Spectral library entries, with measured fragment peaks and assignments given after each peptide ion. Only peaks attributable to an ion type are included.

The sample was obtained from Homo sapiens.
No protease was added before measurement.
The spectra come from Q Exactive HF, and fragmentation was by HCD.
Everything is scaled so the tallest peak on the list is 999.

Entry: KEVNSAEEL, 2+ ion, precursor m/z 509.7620
86.10; 999 imm. L/I
132.10; 914 y1
84.08; 721 imm. K-NH3
243.14; 480 y2-H2O
102.06; 465 imm. E
72.08; 444 imm. V
84.05; 238 imm. E-H2O
758.37; 203 b7
887.42; 135 b8
357.22; 125 b3
629.33; 120 b6
240.14; 84 b2-H2O
87.06; 76 imm. N
558.29; 75 b5
540.29; 48 b5-H2O
261.15; 48 y2
273.12; 45 internal-NSA
258.15; 45 b2
859.42; 39 a8
340.19; 39 b3-NH3
730.38; 38 a7
611.32; 37 b6-H2O
Confidence: 99%

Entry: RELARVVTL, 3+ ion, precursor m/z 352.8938
86.10; 999 imm. L/I
132.10; 310 y1
313.69; 206 b5^2+
454.28; 168 b8-H2O^2+
412.76; 157 b7^2+
74.06; 121 imm. T
463.29; 117 b8^2+
363.23; 95 b6^2+
102.06; 39 imm. E
233.15; 36 y2
215.14; 35 y2-H2O
84.05; 26 imm. E-H2O
609.36; 17 b5-NH3
286.15; 16 b2
708.42; 16 b6-NH3
112.09; 12 imm. R-NH3
399.24; 11 b3
305.18; 10 b5-NH3^2+
Confidence: 99%

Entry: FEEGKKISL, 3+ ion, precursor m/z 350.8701
120.08; 999 imm. F
86.10; 319 imm. L/I
443.26; 209 y8-H2O^2+
132.10; 123 y1
219.14; 86 y2
249.13; 84 a2
378.74; 63 y7-H2O^2+
102.06; 58 imm. E
452.27; 49 y8^2+
231.10; 44 internal-EE-CO
186.13; 39 internal-GK
277.12; 39 b2
323.22; 36 y6^2+
84.08; 36 imm. K-NH3
84.05; 34 imm. E-H2O
201.13; 32 y2-H2O
241.08; 31 internal-EE-H2O
645.44; 30 y6
460.32; 21 y4
259.10; 18 internal-EE
427.31; 18 internal-GKKI
387.74; 15 y7^2+
314.22; 11 internal-GKK
Confidence: 99%

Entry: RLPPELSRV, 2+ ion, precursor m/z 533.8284
86.10; 999 imm. L/I
118.09; 219 y1
102.06; 209 imm. E
797.46; 184 y7
270.20; 164 b2
525.32; 158 p-NH3^2+
399.23; 152 y7^2+
593.35; 141 b5
84.05; 137 imm. E-H2O
475.78; 125 b8^2+ 13C
475.29; 114 b8^2+
242.20; 94 a2
112.09; 83 imm. R-NH3
474.31; 67 y4
910.55; 61 y8
524.82; 57 p-H2O^2+
706.43; 57 b6
257.16; 48 y2-NH3
793.46; 45 b7
688.43; 44 b6-H2O
700.41; 43 y6
253.17; 41 b2-NH3
Confidence: 99%